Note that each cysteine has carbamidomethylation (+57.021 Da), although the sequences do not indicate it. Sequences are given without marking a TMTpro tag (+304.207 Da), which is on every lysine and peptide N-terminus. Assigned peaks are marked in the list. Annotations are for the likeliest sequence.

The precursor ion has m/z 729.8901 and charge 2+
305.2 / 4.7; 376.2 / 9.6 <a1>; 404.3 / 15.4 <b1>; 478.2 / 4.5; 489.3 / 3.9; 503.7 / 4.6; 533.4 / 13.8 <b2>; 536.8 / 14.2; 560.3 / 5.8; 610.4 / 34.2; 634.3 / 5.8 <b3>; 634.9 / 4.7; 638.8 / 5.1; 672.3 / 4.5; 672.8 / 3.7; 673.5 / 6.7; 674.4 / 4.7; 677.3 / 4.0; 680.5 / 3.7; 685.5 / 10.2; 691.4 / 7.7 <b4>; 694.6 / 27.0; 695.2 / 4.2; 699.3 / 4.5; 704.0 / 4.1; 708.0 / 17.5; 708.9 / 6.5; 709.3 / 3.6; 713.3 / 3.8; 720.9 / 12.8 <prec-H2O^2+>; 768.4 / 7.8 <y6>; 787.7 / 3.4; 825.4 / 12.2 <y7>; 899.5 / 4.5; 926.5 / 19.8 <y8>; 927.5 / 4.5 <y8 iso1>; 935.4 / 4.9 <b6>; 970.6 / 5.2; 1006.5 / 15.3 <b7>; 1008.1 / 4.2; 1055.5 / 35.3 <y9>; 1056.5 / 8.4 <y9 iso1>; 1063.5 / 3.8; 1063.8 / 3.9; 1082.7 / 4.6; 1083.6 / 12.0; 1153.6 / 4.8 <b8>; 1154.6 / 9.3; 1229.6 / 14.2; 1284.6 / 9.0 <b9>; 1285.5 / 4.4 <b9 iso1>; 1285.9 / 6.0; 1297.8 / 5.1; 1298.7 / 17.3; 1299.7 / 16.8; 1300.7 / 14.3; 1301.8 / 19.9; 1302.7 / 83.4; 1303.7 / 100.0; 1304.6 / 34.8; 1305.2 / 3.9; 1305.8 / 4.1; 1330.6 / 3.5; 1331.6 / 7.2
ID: VETGPFAFMR (very high)
Elemental formula: C61[13C]7H104N14[15N]2O17S | Monoisotopic mass: 1457.7662 Da | Intensity explained: 25% | Bond coverage: 8 of 9 | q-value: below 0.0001 | Neutral mass: 1457.766 Da | Order not shown by the fragments: P5-F6

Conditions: organism=Streptomyces formicae. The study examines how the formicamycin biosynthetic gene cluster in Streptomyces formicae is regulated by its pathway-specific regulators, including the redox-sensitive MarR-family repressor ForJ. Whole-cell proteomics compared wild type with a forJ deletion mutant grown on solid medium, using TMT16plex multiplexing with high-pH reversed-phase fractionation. Recorded for this sample: material: whole-cell biomass; medium: SFM agar; time: 5 days growth. Peptides were generated by digestion with trypsin. For these measurements the instrument was Orbitrap Eclipse and fragmentation was done by CID. Fragment m/z values are accurate only to about 0.5.